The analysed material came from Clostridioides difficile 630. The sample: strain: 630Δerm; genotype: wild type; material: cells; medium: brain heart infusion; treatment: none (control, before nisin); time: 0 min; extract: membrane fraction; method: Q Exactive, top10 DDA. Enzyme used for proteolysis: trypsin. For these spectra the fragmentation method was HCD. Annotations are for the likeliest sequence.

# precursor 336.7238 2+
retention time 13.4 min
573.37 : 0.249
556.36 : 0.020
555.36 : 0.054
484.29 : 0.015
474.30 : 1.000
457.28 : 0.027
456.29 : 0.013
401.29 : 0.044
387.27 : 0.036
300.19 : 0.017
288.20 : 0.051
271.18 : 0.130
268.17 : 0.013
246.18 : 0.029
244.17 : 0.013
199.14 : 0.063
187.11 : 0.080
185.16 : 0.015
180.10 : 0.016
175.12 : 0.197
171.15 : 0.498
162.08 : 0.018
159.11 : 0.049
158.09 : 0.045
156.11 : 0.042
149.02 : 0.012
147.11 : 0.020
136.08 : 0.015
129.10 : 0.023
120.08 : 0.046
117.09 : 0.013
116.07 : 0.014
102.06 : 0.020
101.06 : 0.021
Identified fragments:
ion	m/z
y5	474.30
a2	171.15
y6	573.37
int(AKA)	271.18
b2	199.14
y5-NH3	457.28
y1-H2O	129.10
y6-NH3	556.36
y1	147.11
Candidate sequences: {"VVGAKAK": "medium"}
Measured neutral mass: 671.433 Da